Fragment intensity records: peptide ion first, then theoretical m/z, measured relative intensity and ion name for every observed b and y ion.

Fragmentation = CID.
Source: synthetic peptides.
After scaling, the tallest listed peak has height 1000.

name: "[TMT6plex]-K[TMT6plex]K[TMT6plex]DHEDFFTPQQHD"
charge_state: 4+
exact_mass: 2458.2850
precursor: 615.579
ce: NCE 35
mz: [271.10,294.22,312.64,315.57,353.91,399.16,442.61,472.85,480.95,510.23,527.22,530.36,567.75,579.00,587.43,598.89,624.27,624.96,645.03,663.41,687.72,700.80,720.92,725.32,730.40,794.46,867.99,872.39,918.52,1019.46,1031.07,1059.71,1134.49,1400.59]
intensity: [80,10,20,20,1000,50,120,30,840,40,10,390,10,260,80,80,90,30,50,40,120,40,140,140,90,100,110,30,170,70,40,20,20,60]
annotation: ["y2","b1++","y5++","b2+++","b3+++","y3","b5+++","b2++","b6+++","y8++","y4","b3++","y9++","b8+++","b1","b4++","y5","y13+++","b10+++","b5++","b11+++","y11++","b6++","y6","b12+++","b7++","b8++","y7","b9++","y8","b11++","b3","y9","y11"]

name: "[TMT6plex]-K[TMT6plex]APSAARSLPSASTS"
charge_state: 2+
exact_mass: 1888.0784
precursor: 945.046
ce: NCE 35
mz: [549.25,570.87,587.43,614.38,616.32,658.47,662.34,670.92,719.45,749.37,755.52,762.97,798.49,842.55,892.53,905.47,913.59,976.51,984.62,1047.54,1134.57,1140.73,1227.76,1231.63,1302.66,1340.84,1524.93,1595.96]
intensity: [380,230,1000,150,10,490,310,270,100,120,20,220,370,570,710,190,510,100,100,80,80,80,60,970,840,220,20,10]
annotation: ["y6","b7++","b1","b8++","y13++","b2","y7","b9++","b10++","y8","b3","b11++","b12++","b4","b14++","y9","b5","y10","b6","y11","y12","b7","b8","y13","y14","b9","b11","b12"]

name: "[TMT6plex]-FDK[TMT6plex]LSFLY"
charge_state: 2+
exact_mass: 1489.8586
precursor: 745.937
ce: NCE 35
mz: [295.17,377.24,481.81,492.27,525.32,598.86,655.40,849.52,962.61,999.61,1049.64,1114.63,1196.71]
intensity: [10,40,160,350,410,1000,840,20,30,310,30,50,30]
annotation: ["y2","b1","b4++","b2","b5++","b6++","b7++","b3","b4","y6","b5","y7","b6"]

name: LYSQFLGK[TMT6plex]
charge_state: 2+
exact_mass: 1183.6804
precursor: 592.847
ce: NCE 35
mz: [277.15,364.19,376.28,411.26,433.30,454.77,492.25,536.31,546.38,639.31,693.45,752.40,809.42,821.51,908.54]
intensity: [70,40,390,30,1000,190,70,40,530,260,270,440,300,30,130]
annotation: ["b2","b3","y1","y5++","y2","y6++","b4","y7++","y3","b5","y4","b6","b7","y5","y6"]

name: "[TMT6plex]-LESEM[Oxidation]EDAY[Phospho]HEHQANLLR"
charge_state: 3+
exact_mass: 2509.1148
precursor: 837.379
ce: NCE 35
mz: [288.20,343.25,357.72,401.29,426.25,472.30,490.77,515.33,559.33,586.37,680.81,688.37,714.43,716.33,765.80,773.84,830.33,851.48,898.86,911.88,962.88,964.45,976.40,980.53,998.40,1019.92,1055.42,1079.48,1084.44,1111.97,1117.59,1150.51,1168.51,1360.62,1393.54,1431.65,1530.60,1659.64]
intensity: [40,60,10,70,30,170,110,120,300,340,250,300,410,1000,270,520,80,660,210,130,180,160,30,230,130,130,130,450,60,110,170,160,350,30,160,10,10,30]
annotation: ["y2","b1","y6++","y3","y7++","b2","y8++","y4","b3","y5","y10++","b4","y6","y11++","b10++","y12++","b11++","y7","b12++","y14++","b13++","b6","y15++","y8","b14++","y16++","b15++","b7","y17++","b16++","y9","b8","b17++","y10","b9","y11","b10","b11"]

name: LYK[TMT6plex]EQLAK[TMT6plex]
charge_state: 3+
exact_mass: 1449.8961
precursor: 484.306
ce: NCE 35
mz: [224.16,277.15,280.70,317.71,344.73,376.28,382.23,409.25,446.26,447.31,502.80,538.32,560.40,587.88,634.41,669.41,688.46,763.46,891.51]
intensity: [20,60,10,60,40,340,60,40,380,1000,320,130,530,310,110,20,40,80,10]
annotation: ["y2++","b2","y3++","b3++","y4++","y1","b4++","y5++","b5++","y2","b6++","b7++","y3","y6++","b3","y7++","y4","b4","b5"]